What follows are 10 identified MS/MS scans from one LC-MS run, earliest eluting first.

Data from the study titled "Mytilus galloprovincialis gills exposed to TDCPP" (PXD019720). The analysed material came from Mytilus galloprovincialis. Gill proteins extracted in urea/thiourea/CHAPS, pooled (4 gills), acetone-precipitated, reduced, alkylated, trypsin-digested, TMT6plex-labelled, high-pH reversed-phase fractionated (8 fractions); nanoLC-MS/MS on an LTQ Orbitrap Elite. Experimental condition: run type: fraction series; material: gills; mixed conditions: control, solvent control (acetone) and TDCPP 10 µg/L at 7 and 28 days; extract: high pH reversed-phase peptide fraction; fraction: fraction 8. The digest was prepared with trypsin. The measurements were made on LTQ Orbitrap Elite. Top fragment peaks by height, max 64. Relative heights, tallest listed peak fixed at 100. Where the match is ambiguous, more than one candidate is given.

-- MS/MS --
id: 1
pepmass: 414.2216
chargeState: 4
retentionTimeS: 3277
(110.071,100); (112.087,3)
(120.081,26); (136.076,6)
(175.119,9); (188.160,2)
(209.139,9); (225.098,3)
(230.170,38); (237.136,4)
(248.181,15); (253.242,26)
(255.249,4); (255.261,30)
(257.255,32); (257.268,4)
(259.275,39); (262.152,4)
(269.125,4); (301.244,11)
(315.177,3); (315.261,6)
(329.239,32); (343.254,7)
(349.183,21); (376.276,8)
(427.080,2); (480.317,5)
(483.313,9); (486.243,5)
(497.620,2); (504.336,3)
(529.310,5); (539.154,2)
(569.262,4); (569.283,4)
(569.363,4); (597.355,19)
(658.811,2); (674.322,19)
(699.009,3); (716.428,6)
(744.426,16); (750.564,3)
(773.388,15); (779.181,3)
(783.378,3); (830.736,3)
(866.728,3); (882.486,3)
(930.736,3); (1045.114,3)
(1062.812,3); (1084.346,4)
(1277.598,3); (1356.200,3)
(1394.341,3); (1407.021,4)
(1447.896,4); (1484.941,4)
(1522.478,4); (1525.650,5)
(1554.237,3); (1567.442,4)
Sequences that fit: {"[TMT6plex]-VPGNFHVSTHSSR": "very high, 99%"}
Peak labels: 110.071 -> Imm-H, 112.087 -> Imm-R-17, 120.081 -> Imm-F, 175.119 -> y1, 209.139 -> int(HV-28), 225.098 -> int(HS), 230.170 -> tag ion, 237.136 -> int(HV), 262.152 -> y2, 269.125 -> int(PGN), 301.244 -> a1, 329.239 -> b1, 349.183 -> y3, 483.313 -> b3, 486.243 -> y4, 569.283 -> y5-18, 569.363 -> a4, 597.355 -> b4, 674.322 -> y6, 716.428 -> a5, 744.426 -> b5, 773.388 -> y7

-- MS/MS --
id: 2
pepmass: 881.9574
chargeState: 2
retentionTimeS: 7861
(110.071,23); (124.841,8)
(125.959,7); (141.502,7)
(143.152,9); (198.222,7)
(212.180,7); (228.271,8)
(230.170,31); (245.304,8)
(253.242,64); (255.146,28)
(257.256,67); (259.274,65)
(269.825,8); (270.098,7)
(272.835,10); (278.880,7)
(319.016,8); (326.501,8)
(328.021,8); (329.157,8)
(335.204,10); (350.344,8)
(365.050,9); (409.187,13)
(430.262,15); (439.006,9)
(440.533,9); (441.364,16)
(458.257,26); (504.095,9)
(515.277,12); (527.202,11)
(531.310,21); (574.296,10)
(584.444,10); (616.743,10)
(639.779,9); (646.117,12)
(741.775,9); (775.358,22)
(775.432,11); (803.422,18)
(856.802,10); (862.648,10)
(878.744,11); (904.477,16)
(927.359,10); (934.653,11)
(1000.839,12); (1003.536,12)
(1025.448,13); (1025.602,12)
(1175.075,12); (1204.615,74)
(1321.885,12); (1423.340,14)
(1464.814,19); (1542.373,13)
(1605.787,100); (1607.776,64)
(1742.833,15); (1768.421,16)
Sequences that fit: {"[TMT6plex]-NNTPFTVWGTGSPR": "high, 90%"}
Peak labels: 230.170 -> tag ion, 255.146 -> y2-17, 430.262 -> a2, 458.257 -> b2, 531.310 -> a3, 574.296 -> y6, 775.432 -> a5, 803.422 -> b5, 904.477 -> b6, 1003.536 -> b7, 1204.615 -> y11

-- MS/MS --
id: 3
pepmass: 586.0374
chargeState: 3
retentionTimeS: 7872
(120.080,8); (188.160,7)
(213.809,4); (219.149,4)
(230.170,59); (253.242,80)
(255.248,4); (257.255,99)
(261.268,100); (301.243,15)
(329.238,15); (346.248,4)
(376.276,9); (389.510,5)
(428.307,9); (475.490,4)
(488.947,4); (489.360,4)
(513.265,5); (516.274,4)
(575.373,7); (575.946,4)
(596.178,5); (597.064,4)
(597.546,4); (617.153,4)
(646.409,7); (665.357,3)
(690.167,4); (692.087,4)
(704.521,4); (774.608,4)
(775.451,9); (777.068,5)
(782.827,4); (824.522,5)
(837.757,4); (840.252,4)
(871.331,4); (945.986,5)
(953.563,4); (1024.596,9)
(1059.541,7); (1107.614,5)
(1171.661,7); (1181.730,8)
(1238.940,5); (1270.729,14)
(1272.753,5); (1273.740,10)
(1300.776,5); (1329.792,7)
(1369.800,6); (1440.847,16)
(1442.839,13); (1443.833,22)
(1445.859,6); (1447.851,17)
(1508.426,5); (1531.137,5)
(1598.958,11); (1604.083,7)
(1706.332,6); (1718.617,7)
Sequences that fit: {"[TMT6plex]-VVFAEFTK[TMT6plex]K[TMT6plex]": "high, 90%"}
Peak labels: 120.080 -> Imm-F, 230.170 -> tag ion, 301.243 -> a1, 329.238 -> b1, 376.276 -> y1, 428.307 -> b2, 575.373 -> b3, 646.409 -> b4, 775.451 -> b5, 1181.730 -> y6

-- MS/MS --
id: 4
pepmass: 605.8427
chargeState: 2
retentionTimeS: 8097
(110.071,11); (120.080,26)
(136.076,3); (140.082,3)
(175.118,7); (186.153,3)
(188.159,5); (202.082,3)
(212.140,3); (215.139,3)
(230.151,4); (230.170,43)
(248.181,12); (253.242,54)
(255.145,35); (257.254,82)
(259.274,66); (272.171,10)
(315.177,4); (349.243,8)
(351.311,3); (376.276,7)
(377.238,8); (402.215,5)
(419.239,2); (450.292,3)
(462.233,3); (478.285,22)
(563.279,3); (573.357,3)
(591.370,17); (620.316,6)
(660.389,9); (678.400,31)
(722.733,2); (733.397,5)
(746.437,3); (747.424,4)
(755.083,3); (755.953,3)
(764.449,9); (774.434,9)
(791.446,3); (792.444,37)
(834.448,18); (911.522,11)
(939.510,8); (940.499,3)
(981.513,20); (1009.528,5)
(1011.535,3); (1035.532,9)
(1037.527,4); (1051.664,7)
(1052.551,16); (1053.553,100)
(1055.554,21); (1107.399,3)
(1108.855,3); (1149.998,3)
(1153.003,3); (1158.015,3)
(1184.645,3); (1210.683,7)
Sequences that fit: {"[TMT6plex]-FTLSNFPR": "very high, 99%"}
Peak labels: 120.080 -> Imm-F, 175.118 -> y1, 230.170 -> tag ion, 255.145 -> y2-17, 272.171 -> y2, 349.243 -> a1, 377.238 -> b1, 402.215 -> y3-17, 419.239 -> y3, 450.292 -> a2, 462.233 -> int(LSNF), 478.285 -> b2, 573.357 -> b3-18, 591.370 -> b3, 620.316 -> y5, 660.389 -> b4-18, 678.400 -> b4, 733.397 -> y6, 764.449 -> a5, 774.434 -> b5-18, 792.444 -> b5, 834.448 -> y7, 911.522 -> a6, 939.510 -> b6, 1210.683 -> precursor

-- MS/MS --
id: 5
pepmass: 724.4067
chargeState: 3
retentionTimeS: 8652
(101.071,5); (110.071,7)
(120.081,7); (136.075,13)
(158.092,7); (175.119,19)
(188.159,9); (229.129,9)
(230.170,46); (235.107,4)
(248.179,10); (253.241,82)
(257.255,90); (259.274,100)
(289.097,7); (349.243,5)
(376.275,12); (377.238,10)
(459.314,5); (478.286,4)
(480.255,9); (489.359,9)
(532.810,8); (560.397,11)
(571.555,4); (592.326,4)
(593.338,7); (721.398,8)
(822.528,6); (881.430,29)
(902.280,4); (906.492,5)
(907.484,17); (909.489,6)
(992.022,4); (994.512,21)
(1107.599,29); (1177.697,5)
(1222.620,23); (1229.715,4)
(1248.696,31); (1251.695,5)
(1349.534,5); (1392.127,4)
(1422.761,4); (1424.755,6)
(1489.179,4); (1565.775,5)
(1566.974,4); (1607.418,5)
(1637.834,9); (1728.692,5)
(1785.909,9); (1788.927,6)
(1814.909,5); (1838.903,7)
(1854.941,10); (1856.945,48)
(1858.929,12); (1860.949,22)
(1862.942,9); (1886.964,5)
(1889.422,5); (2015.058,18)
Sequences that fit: {"[TMT6plex]-FTNK[TMT6plex]DIIC[Carbamidomethyl]QIAYAR": "very high, 99%"}
Peak labels: 101.071 -> Imm-Q, 120.081 -> Imm-F, 136.075 -> Imm-Y, 158.092 -> y1-17, 175.119 -> y1, 229.129 -> y2-17, 230.170 -> tag ion, 349.243 -> a1, 377.238 -> b1, 478.286 -> b2, 480.255 -> y4, 532.810 -> b5^2, 592.326 -> b3, 593.338 -> y5, 721.398 -> y6, 881.430 -> y7, 994.512 -> y8, 1107.599 -> y9, 1177.697 -> b6, 1222.620 -> y10

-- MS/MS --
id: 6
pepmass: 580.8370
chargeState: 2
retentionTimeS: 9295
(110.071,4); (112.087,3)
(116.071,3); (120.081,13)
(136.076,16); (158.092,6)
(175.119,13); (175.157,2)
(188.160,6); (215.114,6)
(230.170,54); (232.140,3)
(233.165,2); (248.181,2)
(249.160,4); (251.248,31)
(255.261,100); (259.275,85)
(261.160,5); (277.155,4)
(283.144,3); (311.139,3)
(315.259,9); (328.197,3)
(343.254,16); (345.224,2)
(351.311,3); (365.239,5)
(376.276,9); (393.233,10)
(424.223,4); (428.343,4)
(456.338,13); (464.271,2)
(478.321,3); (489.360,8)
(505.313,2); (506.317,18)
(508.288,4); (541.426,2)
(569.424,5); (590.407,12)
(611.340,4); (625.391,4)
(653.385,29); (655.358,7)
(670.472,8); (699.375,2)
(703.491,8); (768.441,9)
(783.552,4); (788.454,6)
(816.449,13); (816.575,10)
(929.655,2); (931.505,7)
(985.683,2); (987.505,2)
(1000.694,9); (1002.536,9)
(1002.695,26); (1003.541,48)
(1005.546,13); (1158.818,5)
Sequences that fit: {"[TMT6plex]-YLFYLGR": "very high, 99%"}
Peak labels: 112.087 -> Imm-R-17, 120.081 -> Imm-F, 136.076 -> Imm-Y, 158.092 -> y1-17, 175.119 -> y1, 215.114 -> y2-17, 230.170 -> tag ion, 232.140 -> y2, 328.197 -> y3-17, 345.224 -> y3, 365.239 -> a1, 393.233 -> b1, 424.223 -> int(LFY), 478.321 -> a2, 506.317 -> b2, 508.288 -> y4, 625.391 -> a3, 653.385 -> b3, 655.358 -> y5, 768.441 -> y6, 788.454 -> a4, 816.449 -> b4

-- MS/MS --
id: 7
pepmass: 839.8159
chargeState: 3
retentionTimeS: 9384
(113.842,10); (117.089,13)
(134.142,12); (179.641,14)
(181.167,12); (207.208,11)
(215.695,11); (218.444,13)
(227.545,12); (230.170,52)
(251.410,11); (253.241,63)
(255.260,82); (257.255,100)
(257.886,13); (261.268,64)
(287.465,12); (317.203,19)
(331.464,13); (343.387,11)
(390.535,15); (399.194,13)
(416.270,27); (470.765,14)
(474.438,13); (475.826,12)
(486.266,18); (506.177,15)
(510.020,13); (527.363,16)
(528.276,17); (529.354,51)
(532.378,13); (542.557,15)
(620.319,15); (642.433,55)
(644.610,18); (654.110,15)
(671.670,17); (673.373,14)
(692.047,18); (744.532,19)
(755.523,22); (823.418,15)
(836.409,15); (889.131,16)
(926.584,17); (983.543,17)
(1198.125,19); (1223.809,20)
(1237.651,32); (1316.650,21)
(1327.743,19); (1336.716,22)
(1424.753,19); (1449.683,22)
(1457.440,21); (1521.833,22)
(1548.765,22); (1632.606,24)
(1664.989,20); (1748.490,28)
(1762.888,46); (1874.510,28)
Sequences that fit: {"[TMT6plex]-SVLIIGGGPASVMC[Carbamidomethyl]AETLRK[TMT6plex]": "high, 90%"}
Peak labels: 230.170 -> tag ion, 317.203 -> b1, 416.270 -> b2, 529.354 -> b3, 532.378 -> y2, 642.433 -> b4, 755.523 -> b5, 926.584 -> b8, 1237.651 -> y8, 1336.716 -> y9, 1762.888 -> y15

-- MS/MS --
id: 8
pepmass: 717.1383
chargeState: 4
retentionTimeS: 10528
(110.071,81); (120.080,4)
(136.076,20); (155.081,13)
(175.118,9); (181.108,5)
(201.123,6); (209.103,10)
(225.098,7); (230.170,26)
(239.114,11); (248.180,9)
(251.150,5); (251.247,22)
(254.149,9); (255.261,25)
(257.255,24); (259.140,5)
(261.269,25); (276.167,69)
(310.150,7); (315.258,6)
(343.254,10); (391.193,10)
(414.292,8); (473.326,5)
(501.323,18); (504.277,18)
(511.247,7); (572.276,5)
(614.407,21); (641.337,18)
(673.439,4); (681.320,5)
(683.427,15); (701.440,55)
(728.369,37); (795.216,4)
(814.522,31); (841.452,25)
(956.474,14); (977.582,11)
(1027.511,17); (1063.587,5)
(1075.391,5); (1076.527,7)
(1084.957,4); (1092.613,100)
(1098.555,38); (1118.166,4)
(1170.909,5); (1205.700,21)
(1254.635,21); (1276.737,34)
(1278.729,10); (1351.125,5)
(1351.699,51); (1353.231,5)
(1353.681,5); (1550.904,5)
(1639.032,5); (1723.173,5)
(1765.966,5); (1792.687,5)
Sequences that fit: {"[TMT6plex]-IASLSLYDIAHTPGVAADLSHIDTR": "very high, 99%"}
Peak labels: 110.071 -> Imm-H, 136.076 -> Imm-Y, 155.081 -> int(PG), 175.118 -> y1, 181.108 -> int(AH-28), 201.123 -> int(SL), 209.103 -> int(AH), 225.098 -> int(SH), 230.170 -> tag ion, 239.114 -> int(HT), 251.150 -> int(HI), 254.149 -> int(PGV), 259.140 -> y2-17, 276.167 -> y2, 310.150 -> int(AHT), 315.258 -> a1, 343.254 -> b1, 391.193 -> y3, 414.292 -> b2, 473.326 -> a3, 501.323 -> b3, 504.277 -> y4, 511.247 -> int(PGVAAD), 614.407 -> b4, 641.337 -> y5, 673.439 -> a5, 683.427 -> b5-18, 701.440 -> b5, 728.369 -> y6, 814.522 -> b6, 841.452 -> y7, 956.474 -> y8, 977.582 -> b7, 1027.511 -> y9, 1092.613 -> b8, 1098.555 -> y10, 1205.700 -> b9, 1254.635 -> y12, 1276.737 -> b10, 1351.699 -> y13

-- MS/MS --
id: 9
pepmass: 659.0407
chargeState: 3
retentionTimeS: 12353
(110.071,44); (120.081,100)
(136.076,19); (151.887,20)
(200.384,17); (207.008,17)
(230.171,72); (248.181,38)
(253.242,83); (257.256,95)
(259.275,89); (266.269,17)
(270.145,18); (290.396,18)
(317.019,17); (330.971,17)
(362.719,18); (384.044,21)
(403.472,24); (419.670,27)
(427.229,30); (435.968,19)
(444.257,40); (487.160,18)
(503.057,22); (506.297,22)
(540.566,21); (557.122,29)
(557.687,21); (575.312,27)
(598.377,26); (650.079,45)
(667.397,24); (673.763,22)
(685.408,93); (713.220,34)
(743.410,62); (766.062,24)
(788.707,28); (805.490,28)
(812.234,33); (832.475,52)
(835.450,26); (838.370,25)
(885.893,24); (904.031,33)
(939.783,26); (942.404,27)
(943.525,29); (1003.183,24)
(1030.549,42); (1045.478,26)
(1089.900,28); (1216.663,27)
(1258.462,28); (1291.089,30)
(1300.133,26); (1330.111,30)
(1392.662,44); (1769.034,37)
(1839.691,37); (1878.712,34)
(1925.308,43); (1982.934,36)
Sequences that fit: {"[TMT6plex]-TPIGSFLSSLAEVPATR": "high, 90%"}
Peak labels: 120.081 -> Imm-F, 230.171 -> tag ion, 270.145 -> int(PAT), 427.229 -> y4-17, 444.257 -> y4, 598.377 -> b4, 667.397 -> b5-18, 685.408 -> b5, 743.410 -> y7, 832.475 -> b6, 943.525 -> y9, 1030.549 -> y10

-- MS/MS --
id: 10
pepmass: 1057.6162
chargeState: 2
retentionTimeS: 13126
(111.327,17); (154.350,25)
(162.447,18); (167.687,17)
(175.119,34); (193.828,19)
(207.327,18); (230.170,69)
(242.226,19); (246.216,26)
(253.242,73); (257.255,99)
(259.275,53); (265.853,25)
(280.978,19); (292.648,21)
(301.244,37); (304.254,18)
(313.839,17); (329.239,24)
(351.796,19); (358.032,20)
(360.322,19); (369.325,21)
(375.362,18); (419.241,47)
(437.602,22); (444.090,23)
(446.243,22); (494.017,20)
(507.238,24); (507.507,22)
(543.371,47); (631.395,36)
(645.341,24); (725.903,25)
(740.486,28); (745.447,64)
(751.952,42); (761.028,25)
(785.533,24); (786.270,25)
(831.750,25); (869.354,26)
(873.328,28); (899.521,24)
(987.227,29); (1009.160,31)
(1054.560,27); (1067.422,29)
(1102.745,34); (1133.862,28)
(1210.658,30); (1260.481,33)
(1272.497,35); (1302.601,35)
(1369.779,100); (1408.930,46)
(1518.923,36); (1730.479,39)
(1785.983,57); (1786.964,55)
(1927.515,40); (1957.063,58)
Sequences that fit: {"[TMT6plex]-VLTMAPGLTQLEIVPFR": "high, 90%"}
Peak labels: 175.119 -> y1, 230.170 -> tag ion, 301.244 -> a1, 329.239 -> b1, 419.241 -> y3, 543.371 -> b3, 631.395 -> y5, 745.447 -> b5, 899.521 -> b7, 1369.779 -> y12, 1785.983 -> y16